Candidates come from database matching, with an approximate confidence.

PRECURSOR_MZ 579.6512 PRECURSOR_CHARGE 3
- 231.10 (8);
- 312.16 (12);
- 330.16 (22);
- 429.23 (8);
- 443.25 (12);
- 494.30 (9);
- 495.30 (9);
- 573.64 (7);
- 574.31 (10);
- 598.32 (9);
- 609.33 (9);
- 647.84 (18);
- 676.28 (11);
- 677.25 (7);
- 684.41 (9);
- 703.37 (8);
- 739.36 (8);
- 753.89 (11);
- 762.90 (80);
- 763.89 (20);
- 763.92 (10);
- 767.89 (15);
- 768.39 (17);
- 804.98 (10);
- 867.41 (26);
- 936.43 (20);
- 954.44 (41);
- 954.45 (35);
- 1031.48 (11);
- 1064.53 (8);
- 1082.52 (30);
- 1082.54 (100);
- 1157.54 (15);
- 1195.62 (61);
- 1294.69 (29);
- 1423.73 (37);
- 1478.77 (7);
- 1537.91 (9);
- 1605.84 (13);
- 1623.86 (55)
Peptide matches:
#1 LVTEVIKSEEDSFLK	99%
Mass error: +4.2 ppm
Explained intensity: 72%
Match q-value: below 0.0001
From protein: Alanine--tRNA ligase (alaS, A0A3M7TJX7)
Location: 360-374
Neutral mass: 1735.932 Da
Peaks accounted for:
mz,ion
1082.54,y9
762.90,y13^2
1195.62,y10
1623.86,y14
954.44,y8
1423.73,y12
1294.69,y11
867.41,y7
330.16,internal-VTE
936.43,y8-H2O
647.84,y11^2
1605.84,y14-H2O
312.16,internal-VTE-H2O
443.25,b4
753.89,y13-H2O^2
598.32,y10^2
609.33,y5
494.30,y4
231.10,internal-TE
739.36,b13^2
703.37,y12-H2O^2
1064.53,y9-H2O
573.64,prec-H2O^3

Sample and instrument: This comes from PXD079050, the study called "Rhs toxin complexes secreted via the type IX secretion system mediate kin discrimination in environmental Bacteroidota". Source species: Chryseobacterium nematophagum. The sample: material: culture supernatant (secreted proteins); genotype: wild type; time: overnight culture; extract: TCA precipitation. Cleavage enzyme: trypsin. Recorded on timsTOF HT.